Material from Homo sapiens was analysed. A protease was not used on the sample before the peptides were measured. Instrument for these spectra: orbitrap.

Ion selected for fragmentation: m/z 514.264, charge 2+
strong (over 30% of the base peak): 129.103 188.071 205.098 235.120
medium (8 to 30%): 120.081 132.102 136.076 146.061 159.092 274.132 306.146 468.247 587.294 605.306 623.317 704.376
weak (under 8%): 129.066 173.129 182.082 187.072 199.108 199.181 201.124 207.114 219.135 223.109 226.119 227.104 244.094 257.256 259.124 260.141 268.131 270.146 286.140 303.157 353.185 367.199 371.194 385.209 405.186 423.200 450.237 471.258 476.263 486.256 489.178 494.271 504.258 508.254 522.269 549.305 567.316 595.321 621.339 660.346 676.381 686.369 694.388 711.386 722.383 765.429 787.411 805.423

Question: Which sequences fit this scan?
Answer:
* HPTSVTVTW - confident, 99%

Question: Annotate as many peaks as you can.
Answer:
159.092 immonium W
173.129 internal VT-CO
199.108 internal PT
201.124 internal VT
205.098 y1
235.120 b2
268.131 internal PTS-H2O
286.140 internal PTS
303.157 b6-H2O 2+
306.146 y2
385.209 internal PTSV
405.186 b4-H2O
423.200 b4
486.256 internal PTSVT
494.271 a5
504.258 b5-H2O
522.269 b5
595.321 a6
605.306 b6-H2O
623.317 b6
694.388 a7
704.376 b7-H2O
722.383 b7
805.423 b8-H2O

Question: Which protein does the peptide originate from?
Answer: Immunoglobulin delta heavy chain (P0DOX3), residues 163 to 171 (shared; other genes: 1).